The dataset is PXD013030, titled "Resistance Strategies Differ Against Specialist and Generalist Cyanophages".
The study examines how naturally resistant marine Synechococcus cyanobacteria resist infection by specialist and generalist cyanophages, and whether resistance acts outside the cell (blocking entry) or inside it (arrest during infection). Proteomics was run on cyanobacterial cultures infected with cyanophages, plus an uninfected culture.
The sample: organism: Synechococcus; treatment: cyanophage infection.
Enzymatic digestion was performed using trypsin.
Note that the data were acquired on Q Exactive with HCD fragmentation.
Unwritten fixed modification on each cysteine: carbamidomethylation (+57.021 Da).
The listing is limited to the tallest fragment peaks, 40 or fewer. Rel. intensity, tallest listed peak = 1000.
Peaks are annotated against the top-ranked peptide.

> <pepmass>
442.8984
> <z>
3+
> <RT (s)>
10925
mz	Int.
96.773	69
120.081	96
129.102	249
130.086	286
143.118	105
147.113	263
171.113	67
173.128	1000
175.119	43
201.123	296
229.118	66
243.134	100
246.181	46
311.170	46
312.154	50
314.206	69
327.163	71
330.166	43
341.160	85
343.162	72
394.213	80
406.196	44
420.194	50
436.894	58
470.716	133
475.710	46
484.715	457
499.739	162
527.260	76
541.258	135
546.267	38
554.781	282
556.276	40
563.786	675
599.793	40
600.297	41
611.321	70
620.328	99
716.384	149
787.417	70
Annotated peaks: {"y1 +K": 147.113, "y2 +V": 246.181, "y10(2+)": 563.786, "y11(2+) +L": 620.328, "b2 +SL": 201.123, "y1-18": 129.102, "y1-17": 130.086, "y10-18(2+)": 554.781, "y11-18(2+)": 611.321, "a2": 173.128, "parent-18(3+)": 436.894, "internal EL": 243.134, "internal SEL-18": 312.154, "internal LSL": 314.206, "internal SEL": 330.166}
Proposed sequence: SLSLLEASELVK and a calcium ion in place of two protons (+37.947 Da), position not fixed by the fragments
ID confidence: possible